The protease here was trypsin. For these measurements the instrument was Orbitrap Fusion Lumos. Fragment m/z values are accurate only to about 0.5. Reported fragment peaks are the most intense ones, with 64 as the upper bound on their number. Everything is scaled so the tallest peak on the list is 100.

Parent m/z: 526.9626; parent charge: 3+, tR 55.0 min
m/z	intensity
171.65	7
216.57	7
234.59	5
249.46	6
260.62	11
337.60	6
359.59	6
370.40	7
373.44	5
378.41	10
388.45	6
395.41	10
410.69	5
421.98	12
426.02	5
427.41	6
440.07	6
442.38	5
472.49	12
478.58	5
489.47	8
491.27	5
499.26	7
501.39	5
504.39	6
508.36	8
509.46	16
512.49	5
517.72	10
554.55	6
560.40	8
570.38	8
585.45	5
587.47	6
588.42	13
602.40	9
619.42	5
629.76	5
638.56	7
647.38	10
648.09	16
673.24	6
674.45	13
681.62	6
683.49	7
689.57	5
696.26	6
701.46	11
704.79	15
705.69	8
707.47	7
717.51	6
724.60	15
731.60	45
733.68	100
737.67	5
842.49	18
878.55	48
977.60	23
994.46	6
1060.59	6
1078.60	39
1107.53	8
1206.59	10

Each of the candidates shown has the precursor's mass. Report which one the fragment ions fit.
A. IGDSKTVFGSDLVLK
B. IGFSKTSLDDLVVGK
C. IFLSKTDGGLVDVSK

Candidate A. Tally of matched b and y ions: 22 for A, 5 for B and 5 for C.

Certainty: very strong, 99%
Peak annotations:
  733.68 y14^2
  878.55 y8
  731.60 y7
  1078.60 y10
  977.60 y9
  724.60 y14-18^2
  704.79 y13^2
  674.45 y6
  472.49 y4
  701.46 b7
  1206.59 y11
  647.38 y12^2
  602.40 b6
  570.38 y5-17
  1107.53 b11
  683.49 b7-18
  440.07 y8^2
  587.47 y5
  554.55 b11^2
  501.39 b5